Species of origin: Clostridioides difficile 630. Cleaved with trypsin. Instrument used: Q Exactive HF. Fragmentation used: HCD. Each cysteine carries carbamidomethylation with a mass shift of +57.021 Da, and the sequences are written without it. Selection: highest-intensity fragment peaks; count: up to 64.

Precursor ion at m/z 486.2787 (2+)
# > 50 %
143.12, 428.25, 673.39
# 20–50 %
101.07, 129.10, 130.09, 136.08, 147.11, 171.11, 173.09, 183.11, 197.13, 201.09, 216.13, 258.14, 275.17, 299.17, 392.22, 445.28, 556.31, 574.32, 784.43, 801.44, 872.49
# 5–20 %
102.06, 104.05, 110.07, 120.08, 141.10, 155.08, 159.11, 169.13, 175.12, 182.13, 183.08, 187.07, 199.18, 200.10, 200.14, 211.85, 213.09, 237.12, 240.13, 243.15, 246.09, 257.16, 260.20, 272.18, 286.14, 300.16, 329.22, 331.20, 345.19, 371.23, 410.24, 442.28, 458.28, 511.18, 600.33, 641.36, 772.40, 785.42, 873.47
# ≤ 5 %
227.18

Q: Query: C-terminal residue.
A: Lysine, written K.

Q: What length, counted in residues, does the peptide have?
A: 9 residues long.

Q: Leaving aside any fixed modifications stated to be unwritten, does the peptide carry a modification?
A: Negative.

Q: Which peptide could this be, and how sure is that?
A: VAQVEGIQK [0.99]

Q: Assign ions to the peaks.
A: 428.25 y4-NH3 | 143.12 a2 | 673.39 y6 | 129.10 y1-H2O | 574.32 y5 | 445.28 y4 | 171.11 b2 | 101.07 immonium Q | 784.43 y7-NH3 | 872.49 y8 | 392.22 y7-H2O^2+ | 147.11 y1 | 258.14 y2-NH3 | 275.17 y2 | 299.17 b3 | 130.09 y1-NH3 | 801.44 y7 | 556.31 y5-H2O | 200.10 internal AQ | 257.16 y2-H2O | 300.16 internal EGI | 286.14 internal VEG | 102.06 immonium E | 371.23 y3-NH3 | 187.07 internal EG

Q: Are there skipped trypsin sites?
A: None were missed.

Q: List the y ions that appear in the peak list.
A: y1, y2, y4, y5, y6, y7 and y8.